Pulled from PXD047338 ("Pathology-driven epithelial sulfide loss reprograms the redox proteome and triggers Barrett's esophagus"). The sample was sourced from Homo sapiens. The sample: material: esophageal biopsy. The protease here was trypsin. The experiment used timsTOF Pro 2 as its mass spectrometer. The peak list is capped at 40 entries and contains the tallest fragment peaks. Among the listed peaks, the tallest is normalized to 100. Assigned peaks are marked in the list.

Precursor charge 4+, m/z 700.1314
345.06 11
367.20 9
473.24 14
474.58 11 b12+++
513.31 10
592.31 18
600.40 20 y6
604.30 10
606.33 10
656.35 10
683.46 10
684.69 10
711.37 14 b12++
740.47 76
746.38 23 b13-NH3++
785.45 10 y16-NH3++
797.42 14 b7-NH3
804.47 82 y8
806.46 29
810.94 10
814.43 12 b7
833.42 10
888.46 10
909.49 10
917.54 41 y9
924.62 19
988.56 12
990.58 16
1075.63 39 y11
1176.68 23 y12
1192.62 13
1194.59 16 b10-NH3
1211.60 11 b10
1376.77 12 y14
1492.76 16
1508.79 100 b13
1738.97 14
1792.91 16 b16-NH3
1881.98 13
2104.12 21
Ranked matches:
#1 KSKENNIFYSPISITSALGM[Oxidation]VLLGAK (strong, 90%)
Monoisotopic mass: 2796.5096 Da; Error: -4.7 ppm; Matched intensity: 54%; Cleavages seen: 9 of 25; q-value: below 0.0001; Order taken from the database: K1-I7, F8-S10, P11-I12, S16-A17, G19-M20, V21-K26